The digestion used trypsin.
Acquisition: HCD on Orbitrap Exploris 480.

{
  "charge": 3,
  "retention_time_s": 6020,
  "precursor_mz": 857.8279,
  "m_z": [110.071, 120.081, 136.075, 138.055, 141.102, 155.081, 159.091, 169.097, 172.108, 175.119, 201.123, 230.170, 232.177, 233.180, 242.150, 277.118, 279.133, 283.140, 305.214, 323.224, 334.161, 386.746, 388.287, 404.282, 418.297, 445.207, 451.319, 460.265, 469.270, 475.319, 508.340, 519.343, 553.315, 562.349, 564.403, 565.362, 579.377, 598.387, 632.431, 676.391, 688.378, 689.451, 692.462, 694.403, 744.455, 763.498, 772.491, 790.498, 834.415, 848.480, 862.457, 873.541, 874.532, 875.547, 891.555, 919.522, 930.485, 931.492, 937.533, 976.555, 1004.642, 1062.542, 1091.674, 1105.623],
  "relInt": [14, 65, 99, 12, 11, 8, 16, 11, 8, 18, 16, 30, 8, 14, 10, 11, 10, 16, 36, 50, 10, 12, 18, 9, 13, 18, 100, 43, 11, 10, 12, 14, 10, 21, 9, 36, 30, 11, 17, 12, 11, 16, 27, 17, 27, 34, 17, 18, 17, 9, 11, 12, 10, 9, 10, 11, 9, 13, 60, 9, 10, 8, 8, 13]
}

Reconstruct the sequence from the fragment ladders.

The neutral mass is 2570.462 Da for the 3+ precursor at m/z 857.8279.

y series (read from the C-terminus; start 19.018, water plus a proton):
y1 451.319: +432.301 = K(+304.21)
y2 579.377: +128.058 = Q
y3 692.462: +113.085 = L/I
y4 763.498: +71.036 = A
y5 891.555: +128.057 = Q
y6 1004.642: +113.087 = L/I
y7 1091.674: +87.032 = S
From the final y ion to the full peptide (MH+): 1479.80 = unidentified residues

b series, read from the N-terminus, starting from a proton (1.007):
b2 519.343: +518.336 = a mass that would fit L/I + T, after taking off the terminal +304.21
b3 632.431: +113.088 = L/I
b4 689.451: +57.020 = G
b5 790.498: +101.047 = T
b6 937.533: +147.035 = M(+15.99)
b8 1105.623: +168.090 = a mass that would fit A + P

b 1105.623 plus y 1091.674 differs from the neutral mass plus two protons by 375.18 = unidentified residues

Sequence with mass gaps: [gap 518.336]LGTM[Oxidation][gap 168.090][gap 375.18]SLQALQK[TMTpro]. Each L may be isoleucine.

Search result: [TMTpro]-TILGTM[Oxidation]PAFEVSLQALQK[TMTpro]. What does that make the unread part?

518.336: [TMTpro]-TI, 518.339 by calculation
168.090: PA, 168.090 by calculation
375.18: FEV, 375.179 by calculation
Peptide mass: 2570.464 Da (calculated).

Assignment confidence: secure
Marked peaks: 120.081 [immonium F] | 305.214 [cleaved tag] | 445.207 [int(PAFE)] | 451.319 [y1] | 519.343 [b2] | 562.349 [y2-NH3] | 579.377 [y2] | 632.431 [b3] | 689.451 [b4] | 692.462 [y3] | 763.498 [y4] | 772.491 [b5-H2O] | 790.498 [b5] | 873.541 [b6-CH4SO] | 874.532 [y5-NH3] | 891.555 [y5] | 919.522 [b6-H2O] | 937.533 [b6] | 1004.642 [y6] | 1091.674 [y7] | 1105.623 [b8]